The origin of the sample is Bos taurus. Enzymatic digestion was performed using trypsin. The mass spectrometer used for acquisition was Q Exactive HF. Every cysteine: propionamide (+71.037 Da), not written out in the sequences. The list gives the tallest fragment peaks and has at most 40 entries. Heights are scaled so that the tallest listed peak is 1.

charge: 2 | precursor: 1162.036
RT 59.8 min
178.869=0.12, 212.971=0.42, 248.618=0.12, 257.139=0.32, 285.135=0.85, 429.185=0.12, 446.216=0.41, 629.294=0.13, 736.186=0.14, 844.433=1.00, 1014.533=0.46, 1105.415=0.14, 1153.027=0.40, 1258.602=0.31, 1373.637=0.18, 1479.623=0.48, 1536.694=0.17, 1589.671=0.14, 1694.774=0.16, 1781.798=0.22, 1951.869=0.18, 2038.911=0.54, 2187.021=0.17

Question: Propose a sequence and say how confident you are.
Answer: HFSGLSGTYDEDAVPTLSPCR (confident)

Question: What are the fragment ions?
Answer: 446.216 [y3+], 844.433 [y7+], 1014.533 [y9+], 1258.602 [y11+], 1373.637 [y12+], 1536.694 [y13+], 1694.774 [y15+], 1781.798 [y16+], 1951.869 [y18+], 2038.911 [y19+], 285.135 [b2+], 429.185 [b4+], 629.294 [b6+], 1479.623 [b14+], 257.139 [a2+], 1153.027 [precursor-H2O++]

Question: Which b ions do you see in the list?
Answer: b2, b4, b6 and b14.

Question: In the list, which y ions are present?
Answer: y3, y7, y9, y11, y12, y13, y15, y16, y18 and y19.

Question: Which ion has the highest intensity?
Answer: mz=844.433; ion=y7+; description=the last 7 residues (PTLSPCR), charge 1+

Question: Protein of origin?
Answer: Cytochrome b-c1 complex subunit 1, mitochondrial (UQCRC1, P31800), residues 249 to 269.